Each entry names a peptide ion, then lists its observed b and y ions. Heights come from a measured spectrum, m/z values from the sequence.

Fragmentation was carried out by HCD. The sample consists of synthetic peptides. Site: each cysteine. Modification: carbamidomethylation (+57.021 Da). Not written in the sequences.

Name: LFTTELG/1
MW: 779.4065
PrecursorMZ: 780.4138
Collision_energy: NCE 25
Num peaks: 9
189.123 21 y2
261.160 51 b2
318.166 11 y3
362.207 32 b3
419.214 26 y4
463.255 11 b4
520.261 29 y5
592.298 100 b5
705.382 53 b6

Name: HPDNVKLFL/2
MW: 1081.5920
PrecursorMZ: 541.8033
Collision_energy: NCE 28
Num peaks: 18
132.102 16 y1
235.119 64 b2
279.170 100 y2
346.180 6 b6++
350.146 4 b3
392.254 8 y3
402.722 50 b7++
464.189 6 b4
473.274 86 y8++
476.256 90 b8++
520.349 16 y4
563.257 37 b5
619.418 3 y5
691.352 44 b6
733.461 9 y6
804.436 36 b7
848.488 23 y7
945.540 58 y8

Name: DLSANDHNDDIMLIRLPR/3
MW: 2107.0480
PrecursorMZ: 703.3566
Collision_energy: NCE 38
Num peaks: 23
175.119 25 y1
229.118 51 b2
271.182 3 y4++
272.172 17 y2
316.150 19 b3
384.266 4 y6++
385.256 15 y3
506.328 81 y8++
541.357 4 y4
563.842 33 y9++
621.355 23 y10++
654.441 4 y5
678.377 60 y11++
746.906 100 y12++
804.420 24 y13++
861.441 25 y14++
896.960 19 y15++
898.565 4 y7
940.476 32 y16++
982.386 3 b9
1011.650 18 y8
1097.413 4 b10
1126.677 9 y9

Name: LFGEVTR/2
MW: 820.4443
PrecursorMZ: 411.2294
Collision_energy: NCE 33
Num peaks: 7
175.119 13 y1
261.160 5 b2
276.167 4 y2
375.235 14 y3
504.278 6 y4
561.299 100 y5
708.367 40 y6

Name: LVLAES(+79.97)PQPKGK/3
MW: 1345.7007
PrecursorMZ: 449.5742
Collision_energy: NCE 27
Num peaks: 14
147.113 21 y1
204.134 23 y2
213.160 67 b2
327.700 11 y6++
332.229 4 y3
429.282 60 y4
475.721 6 y8++
511.239 48 y9++
567.781 100 y10++
617.316 16 y11++
654.393 41 y6
821.392 11 y7
950.434 9 y8
1021.471 11 y9

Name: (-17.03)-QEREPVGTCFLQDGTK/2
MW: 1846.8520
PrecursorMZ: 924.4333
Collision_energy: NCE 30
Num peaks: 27
147.113 68 y1
248.160 15 y2
305.182 100 y3
397.183 13 b3
420.209 47 y4
440.712 2 b8++
526.226 24 b4
548.267 26 y5
623.278 3 b5
661.352 15 y6
661.824 6 y12++
722.347 44 b6
779.368 8 b7
804.396 8 y14++
808.420 10 y7
880.416 15 b8
968.451 9 y8
1040.447 19 b9
1069.498 4 y9
1126.520 22 y10
1187.515 26 b10
1300.599 33 b11
1322.641 13 y12
1428.658 21 b12
1543.685 47 b13
1600.706 6 b14
1701.754 29 b15

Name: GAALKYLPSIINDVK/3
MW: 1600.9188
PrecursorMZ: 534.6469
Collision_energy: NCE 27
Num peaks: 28
129.066 18 b2
147.113 9 y1
200.103 13 b3
246.181 42 y2
294.671 6 y5++
313.187 10 b4
351.213 7 y6++
359.218 4 b7++
361.208 5 y3
407.745 9 b8++
441.282 9 b5
443.256 79 y8++
451.261 3 b9++
475.251 35 y4
499.798 1 y9++
588.335 97 y5
604.345 38 b6
645.377 13 y11++
701.419 39 y6
701.919 8 y12++
717.429 100 b7
737.437 24 y13++
788.451 52 y7
885.504 58 y8
901.514 33 b9
998.588 4 y9
1014.598 13 b10
1161.651 5 y10

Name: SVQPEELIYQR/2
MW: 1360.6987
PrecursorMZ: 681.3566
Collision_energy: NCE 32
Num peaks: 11
175.119 6 y1
187.108 22 b2
303.178 5 y2
315.166 11 b3
466.241 22 y3
524.277 14 y8++
692.409 14 y5
821.452 13 y6
950.494 10 y7
1047.547 100 y8
1175.605 4 y9

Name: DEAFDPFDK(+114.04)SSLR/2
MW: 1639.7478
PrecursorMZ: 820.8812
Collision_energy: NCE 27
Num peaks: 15
175.119 7 y1
245.077 42 b2
316.114 53 b3
462.267 8 y4
532.280 37 y8++
578.209 10 b5
589.794 12 y9++
663.328 10 y10++
698.846 10 y11++
704.405 13 y5
819.432 14 y6
966.500 10 y7
1063.553 100 y8
1178.580 43 y9
1325.648 7 y10

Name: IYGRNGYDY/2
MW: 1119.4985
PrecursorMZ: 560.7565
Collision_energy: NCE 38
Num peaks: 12
182.081 42 y1
277.155 4 b2
297.108 14 y2
334.176 1 b3
490.277 5 b4
604.320 2 b5
661.342 9 b6
787.337 3 y6
824.405 10 b7
844.358 100 y7
939.432 26 b8
1007.422 74 y8

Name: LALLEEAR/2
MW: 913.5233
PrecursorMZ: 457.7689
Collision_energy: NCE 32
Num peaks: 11
175.119 13 y1
185.128 76 b2
246.156 30 y2
298.213 22 b3
309.166 3 y5++
365.708 4 y6++
375.199 20 y3
504.241 87 y4
617.325 100 y5
730.409 98 y6
801.446 46 y7

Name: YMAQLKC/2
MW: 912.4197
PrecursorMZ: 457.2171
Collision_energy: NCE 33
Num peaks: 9
179.048 30 y1
295.111 31 b2
307.143 79 y2
366.148 6 b3
420.228 50 y3
494.207 3 b4
548.286 18 y4
619.323 100 y5
750.364 31 y6